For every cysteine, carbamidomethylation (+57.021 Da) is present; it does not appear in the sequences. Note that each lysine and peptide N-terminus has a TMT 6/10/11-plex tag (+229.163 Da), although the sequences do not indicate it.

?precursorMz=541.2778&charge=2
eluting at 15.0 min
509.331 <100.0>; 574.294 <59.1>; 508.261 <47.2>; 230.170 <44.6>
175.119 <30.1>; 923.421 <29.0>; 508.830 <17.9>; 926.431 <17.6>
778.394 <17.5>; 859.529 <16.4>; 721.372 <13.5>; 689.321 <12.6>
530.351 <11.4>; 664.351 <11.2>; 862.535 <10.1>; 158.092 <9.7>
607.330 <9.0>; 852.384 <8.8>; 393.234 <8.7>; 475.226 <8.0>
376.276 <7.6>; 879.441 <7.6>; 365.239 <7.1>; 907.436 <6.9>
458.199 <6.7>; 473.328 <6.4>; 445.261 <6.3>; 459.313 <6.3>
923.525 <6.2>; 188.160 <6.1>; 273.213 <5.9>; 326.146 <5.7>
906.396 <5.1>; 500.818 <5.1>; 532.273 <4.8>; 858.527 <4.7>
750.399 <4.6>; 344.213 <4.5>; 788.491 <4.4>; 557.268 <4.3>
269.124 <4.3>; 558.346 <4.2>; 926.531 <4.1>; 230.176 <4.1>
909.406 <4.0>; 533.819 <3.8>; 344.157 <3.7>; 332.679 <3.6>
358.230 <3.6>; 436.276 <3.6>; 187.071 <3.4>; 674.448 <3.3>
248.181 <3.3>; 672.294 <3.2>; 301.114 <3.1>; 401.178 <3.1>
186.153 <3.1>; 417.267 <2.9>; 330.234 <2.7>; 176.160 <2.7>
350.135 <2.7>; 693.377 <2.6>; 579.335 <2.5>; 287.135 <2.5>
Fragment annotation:
mz,ion
175.119,y1
475.226,y5
574.294,y6
689.321,y7
393.234,b1
508.261,b2
607.330,b3
664.351,b4
721.372,b5
778.394,b6
907.436,b7
158.092,y1-NH3
287.135,y2-NH3
344.157,y3-NH3
401.178,y4-NH3
458.199,y5-NH3
557.268,y6-NH3
672.294,y7-NH3
365.239,a1
579.335,a3
693.377,a5
750.399,a6
879.441,a7
532.273,precursor-H2O(2+)
301.114,internal GGGE
230.170,tag ion
Interpretation: YDVGGGER, 0.99
Modified residues: only the fixed ones
Theoretical neutral mass: 1080.5403 Da
Precursor error: +0.7 ppm
Share of listed intensity explained: 49%
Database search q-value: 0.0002
Source protein: Tyrosine-protein phosphatase non-receptor type 11 (Ptpn11, P41499)
Protein's organism: Rattus norvegicus
Residues the ladder does not order: none

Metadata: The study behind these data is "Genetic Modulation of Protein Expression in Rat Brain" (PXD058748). The origin of the sample is Rattus norvegicus. Sample details: material: whole brain. Digestion: trypsin. For these measurements the instrument was Orbitrap Fusion and fragmentation was done by HCD.